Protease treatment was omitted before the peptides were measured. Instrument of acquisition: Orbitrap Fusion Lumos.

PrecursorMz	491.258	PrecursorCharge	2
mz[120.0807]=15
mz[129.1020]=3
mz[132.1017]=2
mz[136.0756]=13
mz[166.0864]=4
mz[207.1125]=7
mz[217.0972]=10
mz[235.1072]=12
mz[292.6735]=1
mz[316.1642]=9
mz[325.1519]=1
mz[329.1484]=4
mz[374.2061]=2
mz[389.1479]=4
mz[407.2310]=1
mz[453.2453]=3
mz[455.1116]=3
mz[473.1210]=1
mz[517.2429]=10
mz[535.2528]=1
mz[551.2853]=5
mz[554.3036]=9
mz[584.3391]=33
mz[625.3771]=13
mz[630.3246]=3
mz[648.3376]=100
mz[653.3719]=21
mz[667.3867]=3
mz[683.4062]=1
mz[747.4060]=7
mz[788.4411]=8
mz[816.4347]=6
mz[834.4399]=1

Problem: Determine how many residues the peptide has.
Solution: Residue count: 9.

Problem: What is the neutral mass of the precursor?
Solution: It comes to 980.501 Da, via (m/z − 1.00728) × 2.

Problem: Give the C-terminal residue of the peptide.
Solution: L/I, leucine or isoleucine.

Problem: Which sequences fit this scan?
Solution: FSVPGSM(+15.99)KL, high, 99%

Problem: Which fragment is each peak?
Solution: 120.08: Imm-F, 132.10: y1, 207.11: a2, 217.10: b2-H2O, 235.11: b2, 316.16: b3-H2O, 374.21: y7++, 389.15: PGSM(+15.99) internal, 407.23: y3, 517.24: PGSM(+15.99)K internal, 551.29: y5, 584.34: y6-CH4SO, 630.32: y6-H2O, 648.34: y6, 683.41: y7-CH4SO, 747.41: y7, 816.43: y8-H2O, 834.44: y8

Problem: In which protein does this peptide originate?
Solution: Transformation/transcription domain-associated protein (TRRAP, Q9Y4A5), residues 3426 to 3434.